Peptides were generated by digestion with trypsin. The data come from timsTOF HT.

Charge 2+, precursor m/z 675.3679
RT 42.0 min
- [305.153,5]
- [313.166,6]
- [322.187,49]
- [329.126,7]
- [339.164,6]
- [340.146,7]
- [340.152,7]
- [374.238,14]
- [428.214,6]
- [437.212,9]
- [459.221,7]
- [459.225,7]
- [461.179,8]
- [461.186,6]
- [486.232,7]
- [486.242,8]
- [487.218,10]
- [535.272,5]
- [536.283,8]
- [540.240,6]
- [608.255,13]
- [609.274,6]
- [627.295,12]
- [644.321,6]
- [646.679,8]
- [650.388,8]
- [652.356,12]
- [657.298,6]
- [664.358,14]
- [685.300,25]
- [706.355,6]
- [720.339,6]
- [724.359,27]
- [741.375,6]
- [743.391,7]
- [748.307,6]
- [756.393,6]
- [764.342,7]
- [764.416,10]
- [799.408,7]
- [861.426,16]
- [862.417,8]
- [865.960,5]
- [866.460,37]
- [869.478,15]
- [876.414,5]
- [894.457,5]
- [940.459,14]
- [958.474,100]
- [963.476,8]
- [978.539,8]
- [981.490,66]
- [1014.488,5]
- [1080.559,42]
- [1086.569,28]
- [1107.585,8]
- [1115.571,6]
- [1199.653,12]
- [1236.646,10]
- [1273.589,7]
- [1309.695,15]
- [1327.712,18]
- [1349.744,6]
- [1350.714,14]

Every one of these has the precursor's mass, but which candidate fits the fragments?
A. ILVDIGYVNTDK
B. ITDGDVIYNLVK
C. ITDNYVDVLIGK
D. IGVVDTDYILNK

Best fit: D

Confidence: high, 99%
Fragment annotation:
374.24	y3
650.39	y5
866.46	y7
981.49	y8
1080.56	y9
1236.65	y11
963.48	y8-H2O